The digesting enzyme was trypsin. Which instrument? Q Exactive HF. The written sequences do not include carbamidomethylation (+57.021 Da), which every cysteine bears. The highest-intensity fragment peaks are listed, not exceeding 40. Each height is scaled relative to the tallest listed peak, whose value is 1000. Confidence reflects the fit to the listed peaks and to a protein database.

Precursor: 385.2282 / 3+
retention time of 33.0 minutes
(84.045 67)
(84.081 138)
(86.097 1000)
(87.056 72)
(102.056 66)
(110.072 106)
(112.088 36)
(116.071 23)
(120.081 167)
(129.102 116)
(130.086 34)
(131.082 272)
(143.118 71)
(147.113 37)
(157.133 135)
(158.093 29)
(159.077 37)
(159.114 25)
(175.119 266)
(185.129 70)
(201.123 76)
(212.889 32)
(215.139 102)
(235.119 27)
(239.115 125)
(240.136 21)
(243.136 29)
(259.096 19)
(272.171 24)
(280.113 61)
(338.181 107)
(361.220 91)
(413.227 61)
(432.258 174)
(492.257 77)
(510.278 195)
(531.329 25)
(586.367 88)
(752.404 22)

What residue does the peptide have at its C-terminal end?
R, arginine.

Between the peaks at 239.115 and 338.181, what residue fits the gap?
With a residue mass of 99.068, valine (V) matches the gap of 99.066.

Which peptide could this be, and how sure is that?
1. THVATIVASVR | 99%

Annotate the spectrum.
ion	m/z
L/I immonium	86.10
H immonium	110.07
R-NH3 immonium	112.09
int AS-CO	131.08
y1-NH3	158.09
int AS	159.08
y1	175.12
int TI	215.14
b2	239.12
b3	338.18
y3	361.22
y4	432.26
b5-H2O	492.26
y5	531.33

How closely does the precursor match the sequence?
The mass error is +1.1 ppm, as the calculated m/z is 385.2278.

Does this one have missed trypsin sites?
Missed cleavages: none.

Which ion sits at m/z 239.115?
For m/z 239.115, the assignment is b2: the first 2 residues (TH), charge 1+.

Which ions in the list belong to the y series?
y1, y3, y4 and y5.